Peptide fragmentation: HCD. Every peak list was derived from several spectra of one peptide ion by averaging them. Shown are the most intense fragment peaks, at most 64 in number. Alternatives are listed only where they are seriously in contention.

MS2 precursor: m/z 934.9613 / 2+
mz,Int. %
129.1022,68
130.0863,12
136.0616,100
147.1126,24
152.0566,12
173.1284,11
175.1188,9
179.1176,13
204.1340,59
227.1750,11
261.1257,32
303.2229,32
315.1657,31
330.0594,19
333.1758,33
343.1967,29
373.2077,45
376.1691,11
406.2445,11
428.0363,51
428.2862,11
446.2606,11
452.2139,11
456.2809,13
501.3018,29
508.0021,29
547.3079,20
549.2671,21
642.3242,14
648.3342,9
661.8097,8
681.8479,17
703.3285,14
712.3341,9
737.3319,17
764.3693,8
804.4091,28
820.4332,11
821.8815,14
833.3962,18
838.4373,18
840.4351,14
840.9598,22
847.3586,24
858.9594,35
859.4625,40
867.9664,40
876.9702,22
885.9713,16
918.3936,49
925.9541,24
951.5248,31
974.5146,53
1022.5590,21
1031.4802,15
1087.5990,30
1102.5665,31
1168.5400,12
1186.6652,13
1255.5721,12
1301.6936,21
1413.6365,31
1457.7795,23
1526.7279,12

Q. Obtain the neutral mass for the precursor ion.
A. It is 1867.908 Da, since (m/z − 1.00728) × 2 gives that value.

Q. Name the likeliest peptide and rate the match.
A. KVDIGTSHIAGY[+79.9663]TLEGK
How sure: very strong, 99%
Lower-ranked matches: none close

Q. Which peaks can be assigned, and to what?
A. 147.1126 -> y1; 204.1340 -> y2; 333.1758 -> y3; 446.2606 -> y4; 547.3079 -> y5; 847.3586 -> y7; 918.3936 -> y8; 1031.4802 -> y9; 1168.5400 -> y10; 1255.5721 -> y11; 1413.6365 -> y13; 1526.7279 -> y14; 343.1967 -> b3; 456.2809 -> b4; 838.4373 -> b8; 951.5248 -> b9; 1022.5590 -> b10; 661.8097 -> b12(2+); 712.3341 -> b13(2+); 833.3962 -> b15(2+); 129.1022 -> y1-H2O; 130.0863 -> y1-NH3; 315.1657 -> y3-H2O; 820.4332 -> b8-H2O; 703.3285 -> b13-H2O(2+); 428.2862 -> a4; 885.9713 -> p-H3PO4(2+); 925.9541 -> p-H2O(2+)

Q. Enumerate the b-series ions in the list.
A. b3, b4, b8, b9, b10, b12, b13 and b15.

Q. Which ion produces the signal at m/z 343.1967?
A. You are looking at b3 at m/z 343.1967, which corresponds to the first 3 residues (KVD), charge 1+.

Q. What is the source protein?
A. Erythronate-4-phosphate dehydrogenase (pdxB, P05459), residues 247 to 263.